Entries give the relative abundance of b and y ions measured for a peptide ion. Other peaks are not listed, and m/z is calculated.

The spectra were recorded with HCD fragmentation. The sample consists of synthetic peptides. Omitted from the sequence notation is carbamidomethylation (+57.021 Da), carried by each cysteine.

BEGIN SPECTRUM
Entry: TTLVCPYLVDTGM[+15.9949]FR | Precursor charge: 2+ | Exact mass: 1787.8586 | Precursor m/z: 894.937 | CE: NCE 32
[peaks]
175.119:5% y1
203.103:33% b2
316.187:74% b3
322.187:5% y2
415.255:42% b4
526.244:7% y4
575.286:5% b5
607.797:12% y10++
627.292:39% y5
687.813:18% y11++
742.319:35% y6
841.387:37% y7
954.471:18% y8
1117.535:11% y9
1214.587:100% y10
1374.618:47% y11
1473.687:9% y12
END SPECTRUM

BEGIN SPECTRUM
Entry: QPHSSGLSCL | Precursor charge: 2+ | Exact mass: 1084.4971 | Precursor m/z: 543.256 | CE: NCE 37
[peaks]
132.102:56% y1
226.119:2% b2
292.133:100% y2
297.635:2% b6++
354.177:2% b7++
363.178:13% b3
379.165:6% y3
397.693:2% b8++
450.210:2% b4
537.242:2% b5
594.263:32% b6
707.347:27% b7
723.334:2% y7
794.379:16% b8
954.410:4% b9
END SPECTRUM

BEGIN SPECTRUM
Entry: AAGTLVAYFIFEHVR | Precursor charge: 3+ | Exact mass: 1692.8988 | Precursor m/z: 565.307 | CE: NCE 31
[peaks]
143.081:73% b2
175.119:19% y1
200.103:18% b3
206.127:3% y3++
274.187:12% y2
301.151:17% b4
344.182:13% y5++
400.724:13% y6++
411.246:33% y3
414.235:4% b5
474.259:24% y7++
513.303:4% b6
540.289:36% y4
555.790:32% y8++
584.340:2% b7
591.309:52% y9++
640.843:50% y10++
687.357:100% y5
697.385:18% y11++
747.404:1% b8
747.909:5% y12++
776.420:23% y13++
800.441:58% y6
811.938:4% y14++
947.510:60% y7
1110.573:44% y8
1181.610:52% y9
1280.679:11% y10
END SPECTRUM

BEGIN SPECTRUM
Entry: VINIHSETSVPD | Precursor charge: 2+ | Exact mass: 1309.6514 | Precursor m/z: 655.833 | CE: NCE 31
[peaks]
231.098:100% y2
327.203:2% b3
330.166:1% y3
577.346:6% b5
664.378:3% b6
793.420:4% b7
894.468:6% b8
981.500:5% b9
1080.568:4% b10
END SPECTRUM

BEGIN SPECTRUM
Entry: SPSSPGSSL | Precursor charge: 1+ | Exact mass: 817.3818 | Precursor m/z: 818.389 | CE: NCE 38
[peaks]
132.102:5% y1
185.092:42% b2
219.134:17% y2
272.124:15% b3
306.166:8% y3
359.156:9% b4
363.187:4% y4
460.240:100% y5
513.230:2% b6
547.272:10% y6
731.357:2% y8
END SPECTRUM

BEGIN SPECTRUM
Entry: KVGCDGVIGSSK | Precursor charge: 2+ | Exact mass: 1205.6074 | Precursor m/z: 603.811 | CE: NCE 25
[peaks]
147.113:14% y1
228.171:21% b2
234.145:16% y2
285.192:3% b3
321.177:8% y3
378.198:35% y4
445.223:2% b4
491.282:20% y5
539.763:8% y11++
560.250:31% b5
590.351:1% y6
617.271:3% b6
647.372:40% y7
716.340:16% b7
762.399:11% y8
829.424:21% b8
886.445:5% b9
922.430:6% y9
973.477:13% b10
979.451:100% y10
1060.509:13% b11
1078.520:58% y11
END SPECTRUM